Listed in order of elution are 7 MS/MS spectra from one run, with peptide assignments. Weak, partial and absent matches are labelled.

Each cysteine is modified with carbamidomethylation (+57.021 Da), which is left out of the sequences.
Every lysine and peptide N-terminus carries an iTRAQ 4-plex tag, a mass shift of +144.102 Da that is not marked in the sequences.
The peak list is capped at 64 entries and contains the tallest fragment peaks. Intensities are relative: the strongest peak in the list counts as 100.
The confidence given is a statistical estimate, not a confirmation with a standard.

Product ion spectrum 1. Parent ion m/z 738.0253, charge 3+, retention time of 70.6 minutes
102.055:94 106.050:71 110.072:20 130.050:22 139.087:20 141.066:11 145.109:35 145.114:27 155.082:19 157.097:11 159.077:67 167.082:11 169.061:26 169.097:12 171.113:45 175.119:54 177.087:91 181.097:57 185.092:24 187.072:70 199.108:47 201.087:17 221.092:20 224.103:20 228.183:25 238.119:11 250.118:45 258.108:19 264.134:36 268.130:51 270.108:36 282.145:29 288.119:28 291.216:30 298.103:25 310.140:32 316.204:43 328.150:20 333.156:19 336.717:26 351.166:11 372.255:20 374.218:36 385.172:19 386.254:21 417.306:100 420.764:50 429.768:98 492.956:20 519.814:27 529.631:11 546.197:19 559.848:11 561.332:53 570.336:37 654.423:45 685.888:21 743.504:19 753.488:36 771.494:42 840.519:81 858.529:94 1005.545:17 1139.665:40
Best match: KPASVSPT(ph)TPTSPTEGEAS
Estimated confidence: low
Alternatives: KPASVSPTT(ph)PTSPTEGEAS, very low
Peak labels (first sequence): 102.055 [Imm-E]; 106.050 [y1]; 145.109 [cleaved tag]; 157.097 [int SP-28]; 159.077 [y2-18]; 167.082 [int SP-18]; 169.061 [int EG-18]; 169.097 [int PA]; 171.113 [int TP-28]; 177.087 [y2]; 181.097 [int TP-18]; 185.092 [int SP]; 187.072 [int EG]; 199.108 [int TP]; 201.087 [int EA]; 258.108 [int GEA]; 288.119 [y3-18]; 310.140 [int PTE-18]; 328.150 [int PTE]; 336.717 [b4^2]; 385.172 [int PTEG]; 386.254 [b5^2]; 417.306 [b1]; 420.764 [b6-18^2]; 429.768 [b6^2]; 519.814 [b8-98^2]; 570.336 [b9-98^2]; 654.423 [b4-18]; 743.504 [a5]; 753.488 [b5-18]; 771.494 [b5]; 840.519 [b6-18]; 858.529 [b6]; 1139.665 [b9-98]

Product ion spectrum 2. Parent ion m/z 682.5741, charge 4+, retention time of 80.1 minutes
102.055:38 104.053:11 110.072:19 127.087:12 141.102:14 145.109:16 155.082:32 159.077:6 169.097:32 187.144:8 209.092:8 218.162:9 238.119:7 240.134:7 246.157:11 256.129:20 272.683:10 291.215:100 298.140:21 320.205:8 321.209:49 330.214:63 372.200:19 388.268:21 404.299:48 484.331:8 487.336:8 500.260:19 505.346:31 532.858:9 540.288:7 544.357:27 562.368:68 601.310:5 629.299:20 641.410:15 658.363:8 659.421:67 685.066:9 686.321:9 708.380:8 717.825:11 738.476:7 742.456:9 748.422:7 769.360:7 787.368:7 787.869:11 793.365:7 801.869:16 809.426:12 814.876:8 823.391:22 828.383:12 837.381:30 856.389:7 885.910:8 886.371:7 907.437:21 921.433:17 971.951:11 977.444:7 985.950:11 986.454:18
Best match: TGS(ph)QEGTSMEGSRPAAPAEPGTLK
Estimated confidence: high
Peak labels: 102.055 [Imm-E]; 104.053 [Imm-M]; 127.087 [int PG-28]; 141.102 [int PA-28]; 145.109 [cleaved tag]; 155.082 [int PG]; 159.077 [int GT]; 169.097 [int PA]; 218.162 [a1]; 238.119 [int PGT-18]; 240.134 [int PAA]; 246.157 [b1]; 256.129 [int PGT]; 272.683 [y4-18^2]; 291.215 [y1]; 298.140 [int PAE]; 321.209 [y5-18^2]; 330.214 [y5^2]; 372.200 [b3-98]; 404.299 [y2]; 487.336 [y3-18]; 500.260 [b4-98]; 505.346 [y3]; 544.357 [y4-18]; 562.368 [y4]; 629.299 [b5-98]; 641.410 [y5-18]; 659.421 [y5]; 686.321 [b6-98]; 717.825 [b13-98^2]; 748.422 [y14^2]; 787.368 [b7-98]; 801.869 [b15-98^2]; 837.381 [b16-98^2]; 885.910 [b17-98^2]; 886.371 [b16^2]; 921.433 [b18-98^2]; 985.950 [b19-98^2]; 986.454 [b19-98^2 isotope]

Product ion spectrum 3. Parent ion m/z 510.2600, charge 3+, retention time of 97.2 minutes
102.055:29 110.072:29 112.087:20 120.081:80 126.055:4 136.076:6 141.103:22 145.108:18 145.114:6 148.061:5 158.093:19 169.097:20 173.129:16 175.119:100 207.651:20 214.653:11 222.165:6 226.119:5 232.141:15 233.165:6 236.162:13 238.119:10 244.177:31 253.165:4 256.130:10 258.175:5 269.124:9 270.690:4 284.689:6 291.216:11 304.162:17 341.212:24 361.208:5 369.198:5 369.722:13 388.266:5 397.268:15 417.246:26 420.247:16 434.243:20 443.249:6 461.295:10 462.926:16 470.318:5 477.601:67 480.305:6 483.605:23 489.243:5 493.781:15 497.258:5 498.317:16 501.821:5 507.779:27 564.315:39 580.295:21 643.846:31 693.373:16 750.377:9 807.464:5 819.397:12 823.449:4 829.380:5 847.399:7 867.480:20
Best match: IRTPS(ph)GEFLER
Estimated confidence: very high
Peak labels: 102.055 [Imm-E]; 112.087 [Imm-R-17]; 120.081 [Imm-F]; 145.108 [cleaved tag]; 158.093 [y1-17]; 175.119 [y1]; 207.651 [b2^2]; 258.175 [b3^2]; 304.162 [y2]; 341.212 [b5-98^2]; 369.722 [b6-98^2]; 397.268 [b2-17]; 417.246 [y3]; 434.243 [b7-98^2]; 477.601 [precursor-98^3]; 498.317 [b3-17]; 507.779 [b8-98^2]; 564.315 [y4]; 750.377 [y6]; 867.480 [b7-98]

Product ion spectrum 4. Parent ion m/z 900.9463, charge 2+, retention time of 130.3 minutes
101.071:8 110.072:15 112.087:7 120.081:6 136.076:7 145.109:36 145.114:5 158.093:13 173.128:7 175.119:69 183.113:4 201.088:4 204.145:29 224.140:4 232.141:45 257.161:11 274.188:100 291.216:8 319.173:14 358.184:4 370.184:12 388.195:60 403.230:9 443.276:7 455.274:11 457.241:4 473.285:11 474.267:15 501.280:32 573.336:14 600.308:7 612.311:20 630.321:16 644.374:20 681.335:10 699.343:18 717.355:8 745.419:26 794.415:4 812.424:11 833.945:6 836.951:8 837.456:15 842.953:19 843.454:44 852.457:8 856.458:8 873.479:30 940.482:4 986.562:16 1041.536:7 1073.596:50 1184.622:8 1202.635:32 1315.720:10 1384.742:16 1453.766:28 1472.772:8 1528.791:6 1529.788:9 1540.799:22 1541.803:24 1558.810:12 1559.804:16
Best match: SSS(ph)LESLQTAVAEVR
Estimated confidence: very high
Peak labels: 101.071 [Imm-Q]; 112.087 [Imm-R-17]; 145.109 [cleaved tag]; 158.093 [y1-17]; 175.119 [y1]; 201.088 [int AE]; 204.145 [a1]; 232.141 [b1]; 257.161 [y2-17]; 274.188 [y2]; 319.173 [b2]; 388.195 [b3-98]; 403.230 [y3]; 457.241 [y4-17]; 474.267 [y4]; 501.280 [b4-98]; 573.336 [y5]; 630.321 [b5-98]; 644.374 [y6]; 717.355 [b6-98]; 745.419 [y7]; 856.458 [y8-17]; 873.479 [y8]; 986.562 [y9]; 1073.596 [y10]; 1184.622 [y11-18]; 1202.635 [y11]; 1315.720 [y12]; 1384.742 [y13-98]; 1528.791 [b14-98]; 1529.788 [b14-98 isotope]

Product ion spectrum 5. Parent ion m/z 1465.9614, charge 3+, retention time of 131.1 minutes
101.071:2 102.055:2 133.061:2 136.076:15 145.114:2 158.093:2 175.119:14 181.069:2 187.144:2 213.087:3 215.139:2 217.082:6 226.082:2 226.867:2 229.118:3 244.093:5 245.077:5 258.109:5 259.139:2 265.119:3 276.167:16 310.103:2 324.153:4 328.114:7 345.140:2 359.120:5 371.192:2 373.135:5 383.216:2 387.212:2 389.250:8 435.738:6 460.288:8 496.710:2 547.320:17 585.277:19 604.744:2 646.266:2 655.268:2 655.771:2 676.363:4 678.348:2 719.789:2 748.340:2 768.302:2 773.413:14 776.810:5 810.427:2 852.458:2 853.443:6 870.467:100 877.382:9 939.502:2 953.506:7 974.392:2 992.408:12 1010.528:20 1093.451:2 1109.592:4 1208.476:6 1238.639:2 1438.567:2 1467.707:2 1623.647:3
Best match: HTSDYEDTDTEGGAYTDQELDETLNDEVGT(ph)PPESAITR
Estimated confidence: very high
Peak labels: 101.071 [Imm-Q]; 102.055 [Imm-E]; 136.076 [Imm-Y]; 158.093 [y1-17]; 175.119 [y1]; 187.144 [int TL-28]; 215.139 [int TL]; 217.082 [int DT]; 229.118 [int LD]; 244.093 [int DQ]; 245.077 [int ED]; 258.109 [int QE]; 259.139 [y2-17]; 265.119 [int YT]; 276.167 [y2]; 324.153 [int PPE]; 345.140 [int TDQ]; 359.120 [int NDE]; 371.192 [int QEL]; 373.135 [int DQE]; 383.216 [b2]; 387.212 [y7^2]; 389.250 [y3]; 435.738 [y8^2]; 460.288 [y4]; 496.710 [b7^2]; 547.320 [y5]; 585.277 [b4]; 604.744 [b9^2]; 646.266 [b10-18^2]; 655.268 [b10^2]; 655.771 [b10^2 isotope]; 676.363 [y6]; 719.789 [b11^2]; 748.340 [b5]; 773.413 [y7]; 776.810 [b13^2]; 852.458 [y8-18]; 853.443 [y8-17]; 870.467 [y8]; 877.382 [b6]; 953.506 [y9-98]; 974.392 [b7-18]; 992.408 [b7]; 1010.528 [y10-98]; 1093.451 [b8]; 1109.592 [y11-98]; 1208.476 [b9]; 1238.639 [y12-98]; 1438.567 [b11]; 1467.707 [y14-98]; 1623.647 [b14]

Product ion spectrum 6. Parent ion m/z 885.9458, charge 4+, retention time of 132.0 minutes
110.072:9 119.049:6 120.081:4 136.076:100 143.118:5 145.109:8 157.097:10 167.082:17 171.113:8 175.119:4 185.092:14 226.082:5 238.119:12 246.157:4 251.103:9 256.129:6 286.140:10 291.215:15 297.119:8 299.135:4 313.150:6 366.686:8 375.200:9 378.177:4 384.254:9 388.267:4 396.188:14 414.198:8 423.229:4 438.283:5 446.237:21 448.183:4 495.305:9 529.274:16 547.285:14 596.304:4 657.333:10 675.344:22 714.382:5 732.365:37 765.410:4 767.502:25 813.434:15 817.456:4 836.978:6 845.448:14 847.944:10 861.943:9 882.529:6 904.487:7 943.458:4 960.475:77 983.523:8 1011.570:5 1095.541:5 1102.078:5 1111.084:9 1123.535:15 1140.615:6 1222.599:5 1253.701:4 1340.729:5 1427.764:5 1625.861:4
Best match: TEATQGLDYVPSAGTIS(ph)PTSSLEEDKGFK
Estimated confidence: high
Peak labels: 120.081 [Imm-F]; 136.076 [Imm-Y]; 143.118 [int GL-28]; 145.109 [cleaved tag]; 157.097 [int PS-28]; 167.082 [int PS-18]; 171.113 [int GL]; 185.092 [int PS]; 238.119 [int PSA-18]; 246.157 [b1]; 256.129 [int PSA]; 286.140 [int GLD]; 291.215 [y1]; 313.150 [int PSAG]; 375.200 [b2]; 384.254 [y4^2]; 414.198 [int QGLD]; 438.283 [y2]; 446.237 [b3]; 495.305 [y3]; 529.274 [b4-18]; 547.285 [b4]; 657.333 [b5-18]; 675.344 [b5]; 714.382 [y10^2]; 732.365 [b6]; 767.502 [y4]; 813.434 [y12^2]; 817.456 [a7]; 845.448 [b7]; 847.944 [y13-98^2]; 882.529 [y5]; 904.487 [y14-98^2]; 960.475 [b8]; 983.523 [y16-98^2]; 1011.570 [y6]; 1095.541 [a9]; 1111.084 [y19-98^2]; 1123.535 [b9]; 1140.615 [y7]; 1222.599 [b10]; 1253.701 [y8]; 1340.729 [y9]; 1427.764 [y10]; 1625.861 [y12]

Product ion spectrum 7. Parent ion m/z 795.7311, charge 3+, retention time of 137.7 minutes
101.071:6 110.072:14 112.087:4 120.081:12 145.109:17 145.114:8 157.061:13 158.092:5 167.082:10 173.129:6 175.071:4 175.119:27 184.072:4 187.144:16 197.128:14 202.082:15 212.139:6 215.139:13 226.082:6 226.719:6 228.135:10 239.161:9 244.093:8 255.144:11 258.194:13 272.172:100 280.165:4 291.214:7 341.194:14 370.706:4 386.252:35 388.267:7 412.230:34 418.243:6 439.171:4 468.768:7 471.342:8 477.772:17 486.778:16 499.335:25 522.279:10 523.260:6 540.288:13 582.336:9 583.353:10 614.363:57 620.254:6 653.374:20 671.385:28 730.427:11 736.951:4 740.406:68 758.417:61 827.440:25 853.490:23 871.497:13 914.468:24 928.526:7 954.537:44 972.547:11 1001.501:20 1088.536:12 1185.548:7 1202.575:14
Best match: LQLDGSLTLNSSSSSLQAS(ph)PR
Estimated confidence: very high
Peak labels: 101.071 [Imm-Q]; 112.087 [Imm-R-17]; 145.109 [cleaved tag]; 157.061 [int SS-18]; 158.092 [y1-17]; 175.071 [int SS]; 175.119 [y1]; 184.072 [int NS-18]; 187.144 [int LT-28]; 197.128 [int LT-18]; 202.082 [int NS]; 215.139 [int LT]; 228.135 [int LN]; 255.144 [y2-17]; 258.194 [b1]; 272.172 [y2]; 341.194 [y3-98]; 370.706 [y7-98^2]; 386.252 [b2]; 412.230 [y4-98]; 439.171 [y3]; 471.342 [a3]; 499.335 [b3]; 540.288 [y5-98]; 614.363 [b4]; 620.254 [y5-18]; 653.374 [b5-18]; 671.385 [b5]; 730.427 [a6]; 740.406 [b6-18]; 758.417 [b6]; 827.440 [y8-98]; 853.490 [b7-18]; 871.497 [b7]; 914.468 [y9-98]; 954.537 [b8-18]; 972.547 [b8]; 1001.501 [y10-98]; 1088.536 [y11-98]; 1202.575 [y12-98]

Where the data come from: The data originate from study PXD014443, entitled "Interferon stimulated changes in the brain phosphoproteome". Sample species: Mus musculus. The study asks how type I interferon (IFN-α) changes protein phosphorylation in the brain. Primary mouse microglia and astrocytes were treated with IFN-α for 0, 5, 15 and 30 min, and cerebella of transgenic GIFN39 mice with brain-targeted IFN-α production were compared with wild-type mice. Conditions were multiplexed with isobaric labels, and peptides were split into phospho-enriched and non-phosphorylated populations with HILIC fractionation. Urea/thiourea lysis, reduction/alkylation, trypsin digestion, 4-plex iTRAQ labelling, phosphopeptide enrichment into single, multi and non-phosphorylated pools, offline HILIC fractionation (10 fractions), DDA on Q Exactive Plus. Sample details: material: primary astrocytes; extract: singly phosphorylated peptides; fraction: 2. Peptides were produced with trypsin as the protease.